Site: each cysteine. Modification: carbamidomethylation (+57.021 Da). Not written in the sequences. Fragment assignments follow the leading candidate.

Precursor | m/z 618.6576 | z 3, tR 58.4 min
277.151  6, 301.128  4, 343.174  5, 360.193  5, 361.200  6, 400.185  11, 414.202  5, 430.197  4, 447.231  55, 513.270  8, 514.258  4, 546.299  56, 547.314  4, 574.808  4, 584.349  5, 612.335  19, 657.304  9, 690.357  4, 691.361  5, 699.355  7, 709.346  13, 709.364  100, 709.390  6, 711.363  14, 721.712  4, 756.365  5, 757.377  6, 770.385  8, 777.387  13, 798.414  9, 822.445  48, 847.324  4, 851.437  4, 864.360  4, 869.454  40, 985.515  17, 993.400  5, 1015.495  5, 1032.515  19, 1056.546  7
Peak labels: y4 447.231, y5 +V 546.299, y6 +Y 709.364, y7 +L 822.445, y8 +Y 985.515, y9 +A 1056.546, b5 513.270, b6 +V 612.335, b7 +W 798.414, b8 +A 869.454, b9 +Y 1032.515, y3-NH3 343.174, b8-H2O 851.437, b9-NH3 1015.495, int DQGV 400.185
First choice: VIDQGVWAYLYVSNAR
Conf.: almost certain, 99%
Error: +2.0 ppm; Explained intensity: 73%; Bonds covered: 8 of 15; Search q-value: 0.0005; Protein: Solute-binding protein family 5 domain-containing protein (NEF87_000722, A0ABY6HPX9); Precursor neutral mass: 1852.951 Da; Residues whose order the peaks leave open: V1-G5, S13-R16

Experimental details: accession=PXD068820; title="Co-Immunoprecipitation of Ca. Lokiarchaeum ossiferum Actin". The sample is from Candidatus Lokiarchaeum ossiferum. Conditions of this sample: material: formaldehyde-crosslinked cell lysate; treatment: IgG beads (control); extract: immunoprecipitation, on-bead digest. Cleaved with trypsin. The mass spectrometer used for acquisition was timsTOF HT.